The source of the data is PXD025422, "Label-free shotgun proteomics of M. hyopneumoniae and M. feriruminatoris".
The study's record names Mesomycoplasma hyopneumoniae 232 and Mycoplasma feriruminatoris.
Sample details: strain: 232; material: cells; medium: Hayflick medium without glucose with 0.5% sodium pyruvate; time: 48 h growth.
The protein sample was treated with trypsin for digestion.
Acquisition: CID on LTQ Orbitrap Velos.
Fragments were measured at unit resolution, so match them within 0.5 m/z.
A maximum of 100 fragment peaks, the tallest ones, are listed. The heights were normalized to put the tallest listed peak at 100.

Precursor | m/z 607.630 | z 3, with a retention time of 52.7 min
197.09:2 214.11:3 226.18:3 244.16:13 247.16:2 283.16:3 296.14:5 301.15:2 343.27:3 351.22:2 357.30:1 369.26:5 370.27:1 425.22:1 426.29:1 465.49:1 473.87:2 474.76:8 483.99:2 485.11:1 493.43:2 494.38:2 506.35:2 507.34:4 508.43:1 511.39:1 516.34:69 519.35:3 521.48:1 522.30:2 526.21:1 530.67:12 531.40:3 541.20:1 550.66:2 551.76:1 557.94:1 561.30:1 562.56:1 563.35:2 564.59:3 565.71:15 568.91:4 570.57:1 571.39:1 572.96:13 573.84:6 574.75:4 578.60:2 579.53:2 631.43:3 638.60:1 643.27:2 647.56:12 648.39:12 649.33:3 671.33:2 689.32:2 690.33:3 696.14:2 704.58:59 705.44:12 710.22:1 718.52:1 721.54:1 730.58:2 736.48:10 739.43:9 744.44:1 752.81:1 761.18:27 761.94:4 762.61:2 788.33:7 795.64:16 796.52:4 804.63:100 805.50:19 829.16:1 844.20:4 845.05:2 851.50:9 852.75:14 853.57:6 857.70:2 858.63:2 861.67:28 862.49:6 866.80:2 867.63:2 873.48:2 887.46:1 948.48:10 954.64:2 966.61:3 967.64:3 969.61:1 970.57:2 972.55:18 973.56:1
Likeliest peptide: VNSINFDRNIEENEK [0.99]
PTMs: none | Elemental formula: C76H121N23O29 | Bond coverage: 8 of 14 | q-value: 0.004 | Protein match: PB1 domain-containing protein (mhp683, Q5ZZM4) | Position in protein: 451-465 | Precursor neutral mass: 1819.868 Da | Order not fixed by the main ion series: S3-I4, F6-D7, I10-E11, E12-K15
Peak annotations: y4 (519.35); y8(2+) (516.34); y10(2+) (647.56); y11(2+) (704.58); y13(2+) (804.63); y14(2+) (861.67); b2 (214.11); b8(2+) (473.87); b9(2+) (530.67); y13-H2O(2+) (795.64); b3-H2O (283.16); y12(2+) or y6 (761.18); y14-H2O(2+) or y14-NH3(2+) (852.75)